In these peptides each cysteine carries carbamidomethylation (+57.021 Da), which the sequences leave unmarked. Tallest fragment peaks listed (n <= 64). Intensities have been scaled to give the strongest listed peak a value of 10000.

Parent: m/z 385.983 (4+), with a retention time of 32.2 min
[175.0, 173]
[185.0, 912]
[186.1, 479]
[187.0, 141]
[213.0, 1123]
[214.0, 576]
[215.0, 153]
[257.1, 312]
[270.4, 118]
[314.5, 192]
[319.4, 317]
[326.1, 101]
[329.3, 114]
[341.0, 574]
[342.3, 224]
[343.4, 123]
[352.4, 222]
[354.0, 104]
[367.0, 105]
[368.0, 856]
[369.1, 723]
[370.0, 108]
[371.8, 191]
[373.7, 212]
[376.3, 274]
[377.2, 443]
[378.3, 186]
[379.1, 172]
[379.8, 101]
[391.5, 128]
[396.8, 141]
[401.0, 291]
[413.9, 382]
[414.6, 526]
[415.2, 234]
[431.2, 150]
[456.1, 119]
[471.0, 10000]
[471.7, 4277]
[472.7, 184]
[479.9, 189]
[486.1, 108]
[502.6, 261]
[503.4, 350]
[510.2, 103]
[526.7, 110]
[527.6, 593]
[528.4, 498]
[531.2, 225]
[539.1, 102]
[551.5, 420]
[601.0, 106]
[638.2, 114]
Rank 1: KEEVPPPKVPVPPK (80%)
Interpreted peaks:
  185.0 b3-H2O(2+)
  368.0 b10(3+)
  551.5 b10(2+)

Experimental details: Peptides were produced with trypsin as the protease. These are CID spectra. Expect fragment mass errors of up to 0.5 m/z.